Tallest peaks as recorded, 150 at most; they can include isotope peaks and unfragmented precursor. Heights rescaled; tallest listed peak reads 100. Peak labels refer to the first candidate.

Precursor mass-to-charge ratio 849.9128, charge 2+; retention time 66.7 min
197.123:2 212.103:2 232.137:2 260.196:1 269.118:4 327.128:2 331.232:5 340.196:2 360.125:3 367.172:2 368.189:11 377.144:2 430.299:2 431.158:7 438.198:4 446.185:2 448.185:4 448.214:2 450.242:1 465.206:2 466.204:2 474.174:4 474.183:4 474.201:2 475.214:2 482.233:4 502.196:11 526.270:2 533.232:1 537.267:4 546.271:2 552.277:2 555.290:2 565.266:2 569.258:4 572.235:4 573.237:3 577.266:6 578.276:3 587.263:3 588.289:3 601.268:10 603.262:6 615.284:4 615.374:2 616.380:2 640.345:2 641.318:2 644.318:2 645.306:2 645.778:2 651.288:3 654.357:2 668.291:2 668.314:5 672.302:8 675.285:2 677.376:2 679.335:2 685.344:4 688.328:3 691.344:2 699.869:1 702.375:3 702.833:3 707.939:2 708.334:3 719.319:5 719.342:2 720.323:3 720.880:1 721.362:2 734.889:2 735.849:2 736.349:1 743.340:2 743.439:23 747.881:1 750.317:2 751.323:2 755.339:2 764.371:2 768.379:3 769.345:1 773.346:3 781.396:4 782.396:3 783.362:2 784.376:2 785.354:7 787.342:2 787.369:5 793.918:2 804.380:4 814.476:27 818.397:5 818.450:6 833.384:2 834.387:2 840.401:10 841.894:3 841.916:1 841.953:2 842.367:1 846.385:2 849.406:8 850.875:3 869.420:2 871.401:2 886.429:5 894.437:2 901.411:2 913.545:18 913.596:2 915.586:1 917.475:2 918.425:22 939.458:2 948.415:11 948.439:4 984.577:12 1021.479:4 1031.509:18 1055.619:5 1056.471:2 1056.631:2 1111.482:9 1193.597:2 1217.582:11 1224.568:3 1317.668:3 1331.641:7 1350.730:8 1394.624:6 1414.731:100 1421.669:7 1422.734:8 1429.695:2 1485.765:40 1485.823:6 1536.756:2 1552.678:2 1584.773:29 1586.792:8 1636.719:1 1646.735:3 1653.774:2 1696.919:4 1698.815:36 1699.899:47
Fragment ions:
b(2): 212.103
y(2): 232.137
a(4): 340.196
b(4): 368.189
y(4): 448.214
b(5)-17: 465.206
b(5): 482.233
b(6)-17: 651.288
b(6): 668.314
y(13)-17^2+: 735.849
y(13)-17^2+ iso1: 736.349
b(7)-17: 764.371
b(7): 781.396
b(7) iso1: 782.396
y(14)-17^2+: 784.376
y(7): 804.380
y(8)-17: 901.411
y(8): 918.425
y(9): 1031.509
y(10): 1217.582
y(11): 1331.641
y(14): 1584.773
prec: 1698.815
Peptide: NPGVNWINNLETDGR
Chance of being right: 0.99
Other possibilities: none in contention
PTMs: none
Chemical formula: C72H111N23O25
Monoisotopic mass: 1697.8121 Da
Bonds covered: 9 of 14
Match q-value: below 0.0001
Residues whose order the peaks leave open: G3-V4, N9-E11, T12-D13, G14-R15
Likely also present: ITAPDM[Oxidation]AAVAGAANVAIK, 2+, precursor 850.45. Ions: y(2) 260.196, y(3) 331.232, y(4) 430.299, y(8) 743.439, b(8) 787.369, y(9) 814.476, b(9) 886.429, y(10) 913.545, y(11) 984.577, y(12) 1055.619, y(15) 1414.731, y(16) 1485.765

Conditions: enzyme=trypsin. Data were collected on timsTOF Pro.